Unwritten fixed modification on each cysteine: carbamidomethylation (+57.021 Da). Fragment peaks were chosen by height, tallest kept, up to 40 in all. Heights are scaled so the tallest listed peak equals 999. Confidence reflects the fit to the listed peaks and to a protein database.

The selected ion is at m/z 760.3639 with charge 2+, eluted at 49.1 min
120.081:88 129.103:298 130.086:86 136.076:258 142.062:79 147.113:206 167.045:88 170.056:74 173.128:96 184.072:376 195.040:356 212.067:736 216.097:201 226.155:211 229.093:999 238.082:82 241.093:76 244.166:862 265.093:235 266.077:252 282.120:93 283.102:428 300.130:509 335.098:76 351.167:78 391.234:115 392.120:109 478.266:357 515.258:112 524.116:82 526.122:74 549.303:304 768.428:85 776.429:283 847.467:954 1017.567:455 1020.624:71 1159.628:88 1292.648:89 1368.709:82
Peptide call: (+43.01)-NNACGIANLASFPK
Match confidence: moderate, 75%
Other contenders: (+43.01)-NANCGIANLASFPK (very low, 15%)
Two adjacent residues could be the other way round.
Observed mass: 1518.713 Da
Peak annotations for the first candidate: immonium F (120.08), y1-H2O (129.10), y1-NH3 (130.09), y1 (147.11), y2-H2O (226.16), y2 (244.17), y3 (391.23), y4 (478.27), y5 (549.30), y7 (776.43), y8 (847.47), y10 (1017.57)

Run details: Taxon: Homo sapiens. enzyme=trypsin. Fragmentation type: HCD.